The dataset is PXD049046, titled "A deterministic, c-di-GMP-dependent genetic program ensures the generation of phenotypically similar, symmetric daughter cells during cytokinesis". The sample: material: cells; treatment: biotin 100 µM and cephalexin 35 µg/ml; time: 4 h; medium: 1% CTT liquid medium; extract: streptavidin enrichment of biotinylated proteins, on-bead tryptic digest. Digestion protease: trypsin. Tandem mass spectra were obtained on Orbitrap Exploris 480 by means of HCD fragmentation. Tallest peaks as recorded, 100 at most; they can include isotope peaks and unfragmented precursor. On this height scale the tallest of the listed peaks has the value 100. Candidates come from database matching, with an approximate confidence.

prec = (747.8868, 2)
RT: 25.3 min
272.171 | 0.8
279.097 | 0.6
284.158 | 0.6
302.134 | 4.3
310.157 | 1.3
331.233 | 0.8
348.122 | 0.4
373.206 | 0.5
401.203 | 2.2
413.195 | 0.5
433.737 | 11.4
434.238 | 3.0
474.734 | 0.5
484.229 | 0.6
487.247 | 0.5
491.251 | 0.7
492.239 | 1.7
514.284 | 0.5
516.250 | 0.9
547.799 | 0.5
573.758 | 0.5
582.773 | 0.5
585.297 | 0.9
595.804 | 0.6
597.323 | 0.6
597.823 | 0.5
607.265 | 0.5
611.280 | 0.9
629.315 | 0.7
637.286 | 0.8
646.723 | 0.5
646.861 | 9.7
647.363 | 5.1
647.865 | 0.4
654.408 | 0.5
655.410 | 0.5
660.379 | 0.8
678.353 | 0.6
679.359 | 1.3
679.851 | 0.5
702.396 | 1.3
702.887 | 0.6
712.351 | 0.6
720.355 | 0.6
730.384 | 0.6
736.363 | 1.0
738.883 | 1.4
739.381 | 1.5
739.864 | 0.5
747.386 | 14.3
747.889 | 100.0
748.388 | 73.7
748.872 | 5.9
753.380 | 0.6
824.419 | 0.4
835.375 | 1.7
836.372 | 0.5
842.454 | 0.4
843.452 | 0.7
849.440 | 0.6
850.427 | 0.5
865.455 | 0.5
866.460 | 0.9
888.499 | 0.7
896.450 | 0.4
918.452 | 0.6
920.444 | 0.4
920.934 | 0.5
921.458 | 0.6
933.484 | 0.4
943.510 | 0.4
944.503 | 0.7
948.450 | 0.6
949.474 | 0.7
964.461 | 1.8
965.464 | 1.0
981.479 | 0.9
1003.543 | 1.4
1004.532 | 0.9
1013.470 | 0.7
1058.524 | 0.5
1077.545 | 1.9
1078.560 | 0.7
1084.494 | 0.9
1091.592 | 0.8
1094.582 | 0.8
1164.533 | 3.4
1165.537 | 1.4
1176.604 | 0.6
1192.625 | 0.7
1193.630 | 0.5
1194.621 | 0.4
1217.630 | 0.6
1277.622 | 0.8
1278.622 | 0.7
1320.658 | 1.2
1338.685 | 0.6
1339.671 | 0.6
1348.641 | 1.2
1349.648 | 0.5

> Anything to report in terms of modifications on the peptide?
Yes. Modification list: carbamidomethylation on C9.

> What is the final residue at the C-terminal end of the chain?
Arginine [R].

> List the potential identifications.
{"SDVVIDLVC(+57.02)YRR": 0.99}

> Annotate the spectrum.
| m/z | ion |
|---|---|
| 753.380 | y5+ |
| 866.460 | y6+ |
| 433.737 | y6++ |
| 981.479 | y7+ |
| 491.251 | y7++ |
| 1094.582 | y8+ |
| 547.799 | y8++ |
| 597.323 | y9++ |
| 646.861 | y10++ |
| 302.134 | b3+ |
| 401.203 | b4+ |
| 514.284 | b5+ |
| 629.315 | b6+ |
| 1320.658 | b11+ |
| 637.286 | y4-NH3+ |
| 736.363 | y5-NH3+ |
| 849.440 | y6-NH3+ |
| 964.461 | y7-NH3+ |
| 1077.545 | y8-NH3+ |
| 1176.604 | y9-NH3+ |
| 373.206 | a4+ |
| 738.883 | p-H2O++ |
| 739.381 | p-NH3++ |
| 747.889 | p++ |
| 434.238 | y6++ M+1 |
| 597.823 | y9++ M+1 |
| 647.363 | y10++ M+1 |
| 647.865 | y10++ M+2 |
| 748.388 | p++ M+1 |
| 965.464 | y7-NH3+ M+1 |

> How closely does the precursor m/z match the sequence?
Theoretical m/z = 747.8903, thus error = -4.7 ppm.

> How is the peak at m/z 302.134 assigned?
m/z 302.134 is due to b3+, that is, the first 3 residues (SDV), charge 1+.

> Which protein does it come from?
oxoglutarate dehydrogenase (succinyl-transferring) (sucA, Q1CZK3), residues 462 to 473.